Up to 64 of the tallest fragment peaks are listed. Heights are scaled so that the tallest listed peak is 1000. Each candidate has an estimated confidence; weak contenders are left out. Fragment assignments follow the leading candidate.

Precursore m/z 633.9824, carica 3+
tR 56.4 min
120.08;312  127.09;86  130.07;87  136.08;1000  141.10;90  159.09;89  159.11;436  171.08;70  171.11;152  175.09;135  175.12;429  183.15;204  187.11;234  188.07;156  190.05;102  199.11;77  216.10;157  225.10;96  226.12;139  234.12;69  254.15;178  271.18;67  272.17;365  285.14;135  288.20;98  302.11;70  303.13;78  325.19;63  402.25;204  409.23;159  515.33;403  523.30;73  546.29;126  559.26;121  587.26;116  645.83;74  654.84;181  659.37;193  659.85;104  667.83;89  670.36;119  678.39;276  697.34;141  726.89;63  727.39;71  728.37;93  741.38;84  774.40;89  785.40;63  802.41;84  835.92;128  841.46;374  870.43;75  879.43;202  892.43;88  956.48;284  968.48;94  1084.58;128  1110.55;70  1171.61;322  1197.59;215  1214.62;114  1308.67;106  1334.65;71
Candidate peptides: not identified

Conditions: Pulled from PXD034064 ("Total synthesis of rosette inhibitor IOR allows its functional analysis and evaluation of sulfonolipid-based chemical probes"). The study examines the function and protein binding partners of the bacterial sulfonolipid IOR-1A, an inhibitor of rosette formation in the choanoflagellate Salpingoeca rosetta. Synthetic photoaffinity IOR probes were applied to live cells or lysates of S. rosetta and of the bacteria Algoriphagus machipongonensis and Echinicola pacifica. After UV crosslinking, probe-bound proteins were enriched and identified by chemical proteomics. The peptides come from proteins digested with trypsin.